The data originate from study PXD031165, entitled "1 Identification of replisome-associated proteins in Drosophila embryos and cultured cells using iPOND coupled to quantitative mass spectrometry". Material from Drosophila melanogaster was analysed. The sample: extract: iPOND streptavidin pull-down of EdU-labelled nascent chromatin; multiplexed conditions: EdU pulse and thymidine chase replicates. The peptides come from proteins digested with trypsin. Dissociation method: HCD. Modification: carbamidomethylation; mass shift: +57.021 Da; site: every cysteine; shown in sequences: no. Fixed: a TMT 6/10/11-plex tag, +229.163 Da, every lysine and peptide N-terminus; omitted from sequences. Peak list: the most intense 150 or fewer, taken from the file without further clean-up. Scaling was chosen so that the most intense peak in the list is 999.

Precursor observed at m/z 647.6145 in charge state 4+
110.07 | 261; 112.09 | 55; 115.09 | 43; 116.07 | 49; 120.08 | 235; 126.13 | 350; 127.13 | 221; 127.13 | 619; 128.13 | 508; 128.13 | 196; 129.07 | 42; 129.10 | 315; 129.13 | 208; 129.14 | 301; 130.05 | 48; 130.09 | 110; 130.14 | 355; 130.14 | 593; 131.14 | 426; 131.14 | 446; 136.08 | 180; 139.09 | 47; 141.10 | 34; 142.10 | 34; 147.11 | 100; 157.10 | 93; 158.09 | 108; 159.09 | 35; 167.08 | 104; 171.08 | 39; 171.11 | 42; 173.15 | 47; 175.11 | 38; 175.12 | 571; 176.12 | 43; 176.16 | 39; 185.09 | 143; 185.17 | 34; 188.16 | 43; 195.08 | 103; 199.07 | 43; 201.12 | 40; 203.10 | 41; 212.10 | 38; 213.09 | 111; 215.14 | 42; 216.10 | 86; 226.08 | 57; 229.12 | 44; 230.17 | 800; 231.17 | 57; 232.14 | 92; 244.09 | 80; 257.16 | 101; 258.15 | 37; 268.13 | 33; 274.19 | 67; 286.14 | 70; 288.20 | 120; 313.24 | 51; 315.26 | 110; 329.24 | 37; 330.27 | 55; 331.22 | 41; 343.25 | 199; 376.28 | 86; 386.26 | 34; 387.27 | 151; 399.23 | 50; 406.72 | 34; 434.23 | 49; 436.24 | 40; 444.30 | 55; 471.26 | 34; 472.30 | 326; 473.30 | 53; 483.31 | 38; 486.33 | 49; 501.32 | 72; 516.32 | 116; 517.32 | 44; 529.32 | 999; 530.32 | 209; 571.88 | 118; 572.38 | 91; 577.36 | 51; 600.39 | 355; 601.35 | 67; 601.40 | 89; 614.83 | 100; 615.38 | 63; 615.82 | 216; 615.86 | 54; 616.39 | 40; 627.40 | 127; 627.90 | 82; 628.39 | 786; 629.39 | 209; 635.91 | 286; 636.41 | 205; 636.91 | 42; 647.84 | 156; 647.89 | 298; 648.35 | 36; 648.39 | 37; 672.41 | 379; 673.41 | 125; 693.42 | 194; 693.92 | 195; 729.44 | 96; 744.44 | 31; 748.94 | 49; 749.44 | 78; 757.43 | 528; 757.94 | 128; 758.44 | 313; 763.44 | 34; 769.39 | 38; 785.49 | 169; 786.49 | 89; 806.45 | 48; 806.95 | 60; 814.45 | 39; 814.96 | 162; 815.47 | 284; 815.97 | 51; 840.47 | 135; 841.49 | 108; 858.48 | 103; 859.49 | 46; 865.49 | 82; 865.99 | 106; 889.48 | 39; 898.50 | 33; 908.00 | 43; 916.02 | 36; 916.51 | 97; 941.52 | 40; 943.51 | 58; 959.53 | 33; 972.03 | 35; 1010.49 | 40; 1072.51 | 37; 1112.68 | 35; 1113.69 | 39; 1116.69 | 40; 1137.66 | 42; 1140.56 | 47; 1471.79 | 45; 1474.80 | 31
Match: LEGVETTNEDQKLGVEIVR
Confidence: secure, 99%
Modifications: only the fixed ones; Calculated mass: 2586.4270 Da; Backbone bonds with an ion: 17 of 18; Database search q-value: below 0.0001; Organism: Drosophila melanogaster; Precursor neutral mass: 2586.429 Da
Matched peaks: b3 (529.32), cleaved tag (230.17), b4 (628.39), tag reporter (127.13), tag reporter (130.14), y1 (175.12), b5 (757.43), tag reporter (128.13), tag reporter (131.14), tag reporter (131.14), y6 (672.41), a4 (600.39), tag reporter (130.14), tag reporter (126.13), b2 (472.30), internal GV-CO (129.10), b5 M+1 (758.44), tag reporter (129.14), y9(2+) (635.91), y12(2+) M+1 (815.47), tag reporter (127.13), b4 M+1 (629.39), b3 M+1 (530.32), tag reporter (129.13), y9(2+) M+1 (636.41), b1 (343.25), tag reporter (128.13), y10(2+) M+1 (693.92), y10(2+) (693.42), y7 (785.49), y12(2+) (814.96), y3 (387.27), internal TT-H2O (185.09), b6-H2O (840.47), y9-NH3(2+) (627.40), y6 M+1 (673.41), y8(2+) (571.88), y4 (516.32), a1 (315.26), y1-NH3 (158.09), y13(2+) M+1 (865.99), b6 (858.48), y2-NH3 (257.16), a5 (729.44), internal GV (157.10), y8(2+) M+1 (572.38), y7 M+1 (786.49), a4 M+1 (601.40), internal TN (216.10), y9-NH3(2+) M+1 (627.90), y13(2+) (865.49), internal NE (244.09), y11-H2O(2+) M+1 (749.44), a3 (501.32), internal EGV (286.14), internal DQK (601.35), y2 (274.19), y5 (615.38), y12-NH3(2+) M+1 (806.95), cleaved tag M+1 (231.17), internal NE-H2O (226.08), a2 (444.30), Imm-R-NH3 (112.09), b2 M+1 (473.30), y12(2+) M+2 (815.97), internal LGVE (399.23), y11-H2O(2+) (748.94), internal QK (486.33), y12-NH3(2+) (806.45), b6 M+1 (859.49), y4 M+1 (517.32), internal VE (229.12), y1 M+1 (176.12), y9(2+) M+2 (636.91), internal LG (171.11), internal TT (203.10), y5 M+1 (616.39), internal VE-CO (201.12), b7-H2O (941.52), internal TT-CO (175.11), y14(2+) (916.02), y15-NH3(2+) (972.03), b7 (959.53), internal EGV-H2O (268.13)